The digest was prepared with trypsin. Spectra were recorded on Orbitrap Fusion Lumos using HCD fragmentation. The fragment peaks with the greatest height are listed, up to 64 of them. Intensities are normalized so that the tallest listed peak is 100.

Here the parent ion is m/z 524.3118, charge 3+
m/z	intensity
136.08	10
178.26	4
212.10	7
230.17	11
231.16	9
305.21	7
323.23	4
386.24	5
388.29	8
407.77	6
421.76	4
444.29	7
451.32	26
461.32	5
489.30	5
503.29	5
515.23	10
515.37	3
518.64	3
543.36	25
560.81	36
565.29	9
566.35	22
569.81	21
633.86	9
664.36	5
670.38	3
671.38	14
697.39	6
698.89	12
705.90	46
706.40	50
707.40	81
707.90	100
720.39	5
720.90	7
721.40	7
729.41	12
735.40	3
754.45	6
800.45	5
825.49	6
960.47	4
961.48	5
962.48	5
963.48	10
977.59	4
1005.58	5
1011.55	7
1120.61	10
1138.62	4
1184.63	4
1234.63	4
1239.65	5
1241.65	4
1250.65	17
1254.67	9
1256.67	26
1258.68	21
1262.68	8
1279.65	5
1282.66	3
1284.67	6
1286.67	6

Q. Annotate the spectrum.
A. [(451.32, "y1 +K[TMTpro]"), (566.35, "y2 +D"), (729.41, "y3 +Y"), (800.45, "y4 +A"), (1011.55, "y6 +PN"), (461.32, "b1 +[TMTpro]-R"), (231.16, "b1++"), (386.24, "b4++ +VPN"), (421.76, "b5++ +A"), (1005.58, "b6 +Y"), (503.29, "b6++"), (1120.61, "b7 +D"), (560.81, "b7++"), (543.36, "b2-NH3"), (754.45, "b4-NH3"), (825.49, "b5-NH3"), (977.59, "a6"), (518.64, "prec-NH3+++"), (136.08, "imm. Y"), (305.21, "cleaved tag")]

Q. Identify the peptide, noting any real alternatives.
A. [TMTpro]-RVPNAYDK[TMTpro]
Reliability: 99%

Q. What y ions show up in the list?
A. y1, y2, y3, y4 and y6.